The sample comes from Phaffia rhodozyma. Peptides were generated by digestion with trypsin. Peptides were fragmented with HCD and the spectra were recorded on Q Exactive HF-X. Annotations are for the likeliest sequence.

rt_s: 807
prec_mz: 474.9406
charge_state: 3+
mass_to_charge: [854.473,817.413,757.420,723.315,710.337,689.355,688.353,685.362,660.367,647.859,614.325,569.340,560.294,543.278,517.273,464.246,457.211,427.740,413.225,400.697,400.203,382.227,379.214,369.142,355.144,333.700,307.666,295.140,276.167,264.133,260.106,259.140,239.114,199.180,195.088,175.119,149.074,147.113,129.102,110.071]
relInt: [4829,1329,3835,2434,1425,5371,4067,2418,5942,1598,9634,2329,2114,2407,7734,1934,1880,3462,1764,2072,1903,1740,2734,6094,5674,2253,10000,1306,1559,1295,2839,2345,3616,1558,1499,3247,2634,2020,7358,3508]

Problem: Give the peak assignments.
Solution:
- y1+, 175.119
- y2+, 276.167
- y4+, 464.246
- y6+, 660.367
- y7+, 757.420
- y7++, 379.214
- y8+, 854.473
- y8++, 427.740
- y13++, 647.859
- b6+, 569.340
- b7++, 333.700
- b8++, 382.227
- y2-NH3+, 259.140

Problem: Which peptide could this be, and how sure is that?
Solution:
1. KGPSAKPPPVSTTR (99%)

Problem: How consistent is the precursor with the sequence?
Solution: Expected m/z 474.9403; deviation +0.6 ppm.

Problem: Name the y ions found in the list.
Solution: y1, y2, y4, y6, y7, y8 and y13.